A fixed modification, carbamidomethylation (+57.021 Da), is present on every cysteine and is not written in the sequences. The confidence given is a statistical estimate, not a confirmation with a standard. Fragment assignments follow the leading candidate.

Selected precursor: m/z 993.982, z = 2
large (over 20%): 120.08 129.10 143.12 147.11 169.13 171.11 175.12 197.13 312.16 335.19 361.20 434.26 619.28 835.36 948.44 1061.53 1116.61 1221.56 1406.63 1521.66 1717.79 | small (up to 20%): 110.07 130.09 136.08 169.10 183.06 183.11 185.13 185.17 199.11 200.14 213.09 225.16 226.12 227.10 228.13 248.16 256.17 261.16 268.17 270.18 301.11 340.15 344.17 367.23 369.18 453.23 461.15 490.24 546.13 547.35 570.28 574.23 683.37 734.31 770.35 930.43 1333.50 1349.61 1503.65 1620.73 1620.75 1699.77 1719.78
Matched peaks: y12 1521.66; int VP-CO 169.13; y14 1717.79; b2 171.11; y6 835.36; y11 1406.63; y7 948.44; y2 361.20; int VP 197.13; y4 619.28; a2 143.12; y9 1221.56; y1 175.12; y8 1061.53; int PVN(deam) 312.16; y5 734.31; y7-H2O 930.43; y14-H2O 1699.77; y10 1349.61; b3 270.18; y13 1620.73; int PVN(deam)G 369.18; y3 490.24; y12-H2O 1503.65; int N(deam)GQ 301.11; b4 367.23; int N(deam)GQC 461.15; y2-NH3 344.17
Best hit: AVVPVN(deam)GQCLITDEEWR, 99%
Modified residues: deamidation on N6 | Cleavages seen: 15 of 16 | Stretches of unproven order: A1-V2

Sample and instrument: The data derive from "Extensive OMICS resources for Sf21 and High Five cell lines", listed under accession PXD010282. The study's record names Spodoptera frugiperda and Trichoplusia ni. Sample details: strain: Sf21; material: cells; extract: tryptic peptides, high pH reversed-phase prefractionated; method: MaxQuant Andromeda peak list, HCD FTMS. The proteins were cleaved with trypsin. The software merged each recognised isotope cluster into one peak at charge 1.